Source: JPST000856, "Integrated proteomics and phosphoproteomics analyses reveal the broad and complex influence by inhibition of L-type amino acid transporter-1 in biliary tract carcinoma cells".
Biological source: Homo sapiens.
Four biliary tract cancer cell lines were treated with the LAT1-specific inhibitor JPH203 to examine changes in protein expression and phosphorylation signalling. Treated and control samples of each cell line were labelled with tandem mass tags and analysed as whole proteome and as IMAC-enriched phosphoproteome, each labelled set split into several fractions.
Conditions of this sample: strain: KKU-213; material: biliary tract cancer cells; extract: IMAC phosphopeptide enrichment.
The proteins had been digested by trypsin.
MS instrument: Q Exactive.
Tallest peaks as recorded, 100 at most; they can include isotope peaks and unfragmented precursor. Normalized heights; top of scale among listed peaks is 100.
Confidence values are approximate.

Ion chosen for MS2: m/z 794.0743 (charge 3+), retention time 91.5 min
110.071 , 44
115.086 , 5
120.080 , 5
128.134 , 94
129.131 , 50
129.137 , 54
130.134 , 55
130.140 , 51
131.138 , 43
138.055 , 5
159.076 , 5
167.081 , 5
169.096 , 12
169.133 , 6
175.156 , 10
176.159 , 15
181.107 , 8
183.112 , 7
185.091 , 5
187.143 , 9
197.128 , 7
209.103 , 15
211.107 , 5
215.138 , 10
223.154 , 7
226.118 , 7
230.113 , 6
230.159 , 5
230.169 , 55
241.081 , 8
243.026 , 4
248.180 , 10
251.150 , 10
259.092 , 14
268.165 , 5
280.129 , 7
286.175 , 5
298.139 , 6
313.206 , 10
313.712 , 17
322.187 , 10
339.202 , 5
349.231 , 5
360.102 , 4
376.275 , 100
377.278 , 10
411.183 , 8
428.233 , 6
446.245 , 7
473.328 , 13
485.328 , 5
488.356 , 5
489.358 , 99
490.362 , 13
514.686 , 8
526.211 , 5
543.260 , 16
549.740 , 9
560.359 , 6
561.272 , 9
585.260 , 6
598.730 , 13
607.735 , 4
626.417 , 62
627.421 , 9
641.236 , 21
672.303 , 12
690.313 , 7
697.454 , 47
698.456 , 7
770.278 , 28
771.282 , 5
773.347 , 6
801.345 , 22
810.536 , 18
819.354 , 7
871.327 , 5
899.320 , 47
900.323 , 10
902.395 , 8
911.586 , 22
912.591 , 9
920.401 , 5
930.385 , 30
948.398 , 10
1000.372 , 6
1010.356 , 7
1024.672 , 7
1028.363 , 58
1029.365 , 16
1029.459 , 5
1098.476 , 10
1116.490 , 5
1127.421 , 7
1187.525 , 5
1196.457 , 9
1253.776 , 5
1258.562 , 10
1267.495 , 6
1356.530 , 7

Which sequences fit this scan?
1) [TMT6plex]-T[Phospho]DDEEEVSAALTLAHLK[TMT6plex]: 99%

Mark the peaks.
imm. H	110.071
reporter ion	128.134
reporter ion	129.131
reporter ion	129.137
reporter ion	130.134
reporter ion	130.140
reporter ion	131.138
internal-SA	159.076
internal-AH-CO	181.107
internal-LT-CO	187.143
internal-LT-H2O	197.128
internal-AH	209.103
internal-LT	215.138
internal-HL-CO	223.154
internal-SAA	230.113
cleaved tag	230.169
internal-EE-H2O	241.081
internal-HL	251.150
internal-EE	259.092
internal-ALT-H2O	268.165
internal-ALT	286.175
y3++	313.712
internal-LAH	322.187
y4++	349.231
internal-DDE	360.102
y1	376.275
y1 isotope	377.278
b1	411.183
b2-H3PO4	428.233
y2	489.358
y2 isotope	490.362
b2	526.211
b3-H3PO4	543.260
y3	626.417
y3 isotope	627.421
b3	641.236
b4-H3PO4	672.303
y4	697.454
y4 isotope	698.456
b4	770.278
b4 isotope	771.282
b5-H3PO4	801.345
y5	810.536
a5	871.327
b5	899.320
b5 isotope	900.323
y6	911.586
y6 isotope	912.591
b6-H3PO4	930.385
a6	1000.372
b6-H2O	1010.356
y7	1024.672
b6	1028.363
b6 isotope	1029.365
b7-H3PO4	1029.459
b8-H3PO4	1116.490
b7	1127.421
b9-H3PO4	1187.525
b8-H2O	1196.457
y10	1253.776
b10-H3PO4	1258.562
b9-H2O	1267.495
b10	1356.530

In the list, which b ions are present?
b1, b2, b3, b4, b5, b6, b7 and b10.